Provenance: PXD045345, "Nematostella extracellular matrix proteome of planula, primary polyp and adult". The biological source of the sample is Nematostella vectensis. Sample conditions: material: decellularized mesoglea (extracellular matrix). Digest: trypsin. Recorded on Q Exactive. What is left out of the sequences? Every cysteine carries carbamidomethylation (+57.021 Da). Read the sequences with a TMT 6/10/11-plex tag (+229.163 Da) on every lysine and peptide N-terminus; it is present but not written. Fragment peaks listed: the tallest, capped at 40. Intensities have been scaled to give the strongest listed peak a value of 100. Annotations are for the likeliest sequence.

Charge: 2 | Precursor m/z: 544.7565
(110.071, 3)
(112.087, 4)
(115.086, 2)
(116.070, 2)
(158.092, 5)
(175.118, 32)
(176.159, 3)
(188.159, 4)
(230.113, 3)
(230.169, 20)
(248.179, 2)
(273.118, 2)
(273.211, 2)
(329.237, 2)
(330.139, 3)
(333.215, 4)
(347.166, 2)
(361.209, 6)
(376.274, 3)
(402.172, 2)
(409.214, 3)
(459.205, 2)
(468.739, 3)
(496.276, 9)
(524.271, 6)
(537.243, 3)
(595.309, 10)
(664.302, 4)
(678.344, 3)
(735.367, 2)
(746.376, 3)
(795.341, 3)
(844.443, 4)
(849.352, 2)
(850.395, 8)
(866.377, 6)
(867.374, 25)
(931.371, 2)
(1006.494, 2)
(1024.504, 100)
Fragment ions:
  175.118 y(1)+ +R
  347.166 y(3)+ +GD
  361.209 b(1)+ +M
  524.271 b(2)+ +Y
  595.309 b(3)+ +A
  158.092 y(1)-NH3+
  273.118 y(2)-NH3+
  330.139 y(3)-NH3+
  664.302 y(6)-CH4SO+
  678.344 b(4)-CH4SO+
  735.367 b(5)-CH4SO+
  850.395 b(6)-CH4SO+
  333.215 a(1)+
  496.276 a(2)+
  112.087 imm R-NH3
  230.169 cleaved tag
Match: MYAM[+15.9949]GDR [confident]
Chemical formula: C42[13C]4H74N11[15N]O14S2
Mass error: -0.8 ppm
Bonds covered: 5 of 6
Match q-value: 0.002
Protein: Thyroglobulin type-1 domain-containing protein (NEMVEDRAFT_v1g107376, A7S7B7)
Location: 125-131
Taxon: Nematostella vectensis
Measured neutral mass: 1087.498 Da
Order not fixed by the main ion series: G5-D6